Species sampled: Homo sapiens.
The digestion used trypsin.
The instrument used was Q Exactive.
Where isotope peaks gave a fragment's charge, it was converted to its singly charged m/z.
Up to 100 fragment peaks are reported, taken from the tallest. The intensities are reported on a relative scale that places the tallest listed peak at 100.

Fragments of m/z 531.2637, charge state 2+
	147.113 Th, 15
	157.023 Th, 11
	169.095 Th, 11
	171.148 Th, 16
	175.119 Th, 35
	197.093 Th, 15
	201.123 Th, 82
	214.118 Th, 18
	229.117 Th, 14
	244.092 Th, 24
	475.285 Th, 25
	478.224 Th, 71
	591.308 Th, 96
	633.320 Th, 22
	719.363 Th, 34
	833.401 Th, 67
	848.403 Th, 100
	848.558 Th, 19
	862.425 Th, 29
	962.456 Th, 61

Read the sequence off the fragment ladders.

Precursor m/z = 531.2637, charge = 2+, neutral mass = 1060.513 Da.

The y series goes from the C-terminus, and its starting value is water plus a proton (19.018):
y1 175.119: +156.101 = R
y? 478.224: +303.105 = a gap, not read here
y? 591.308: +113.084 = L/I
y? 719.363: +128.055 = Q
y? 848.403: +129.040 = E
y? 962.456: +114.053 = N
From the final y ion to the whole peptide (MH+): 99.06 = V

These steps get as far as VNEQL{303.105}R, leaving the gaps open. Mass does not tell L from I, so L stands for either.

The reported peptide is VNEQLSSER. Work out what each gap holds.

303.105 = SSE (calculated 303.107)
Peptide mass: 1060.515 Da (calculated).

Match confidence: confident
Peak identities:
175.119,y(1)
197.093,b(2)-NH3
201.123,int(LS)
214.118,b(2)
244.092,int(NE)
478.224,y(4)
591.308,y(5)
719.363,y(6)
848.403,y(7)
962.456,y(8)